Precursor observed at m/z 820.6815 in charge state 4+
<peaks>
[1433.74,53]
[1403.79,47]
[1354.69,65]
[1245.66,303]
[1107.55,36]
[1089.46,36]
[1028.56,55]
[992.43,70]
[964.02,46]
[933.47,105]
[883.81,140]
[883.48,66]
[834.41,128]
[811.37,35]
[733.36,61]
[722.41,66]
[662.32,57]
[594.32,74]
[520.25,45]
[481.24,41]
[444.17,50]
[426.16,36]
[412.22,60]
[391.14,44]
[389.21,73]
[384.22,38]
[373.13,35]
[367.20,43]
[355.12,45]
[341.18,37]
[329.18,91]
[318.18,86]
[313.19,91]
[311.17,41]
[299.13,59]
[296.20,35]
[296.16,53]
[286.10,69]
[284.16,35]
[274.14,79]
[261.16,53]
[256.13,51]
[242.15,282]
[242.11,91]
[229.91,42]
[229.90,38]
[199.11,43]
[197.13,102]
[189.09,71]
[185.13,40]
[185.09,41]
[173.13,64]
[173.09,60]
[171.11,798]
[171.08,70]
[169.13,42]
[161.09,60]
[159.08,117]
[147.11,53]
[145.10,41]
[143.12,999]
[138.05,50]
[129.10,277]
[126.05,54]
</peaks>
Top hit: GIASTSDPPTANIKPTPVVSTPSKVTAAAMAGNK 99%
PTMs: none
Calculated mass: 3278.7180 Da
Mass error: -6.4 ppm
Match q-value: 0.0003
From protein: Nucleoprotein TPR (TPR, P12270)
Organism: Homo sapiens
Peak labels: y1-H2O = 129.10, a2 = 143.12, internal TA-CO = 145.10, y1 = 147.11, internal AS = 159.08, internal ST-CO = 161.09, internal PV-CO = 169.13, internal ST-H2O = 171.08, b2 = 171.11, internal TA = 173.09, internal PS = 185.09, internal IA = 185.13, internal ST = 189.09, internal PV = 197.13, internal PT = 199.11, b3 = 242.15, y2 = 261.16, internal PPT = 296.16, internal PVV = 296.20, b4-H2O = 311.17, internal PSK = 313.19, y3 = 318.18, b4 = 329.18, internal PPTA = 367.20, y4 = 389.21, internal STSD = 391.14, b5-H2O = 412.22, internal PPTAN = 481.24, y5 = 520.25, internal PPTANI = 594.32, y7 = 662.32, y8 = 733.36, y9 = 834.41, y27+++ = 883.48, y27+++ isotope = 883.81, y10 = 933.47, y20++ = 964.02, y13 = 1245.66, y15 = 1433.74

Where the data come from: The sample is from Homo sapiens. Recorded for this sample: strain: HEK293T; material: cells, streptavidin pull-down of biotinylated proteins; treatment: biotin; dose: 500 µM biotin; time: 3 h biotin labelling; medium: DMEM with 10% fetal bovine serum. The protease here was trypsin. Fragmentation: HCD; instrument: LTQ Orbitrap Velos.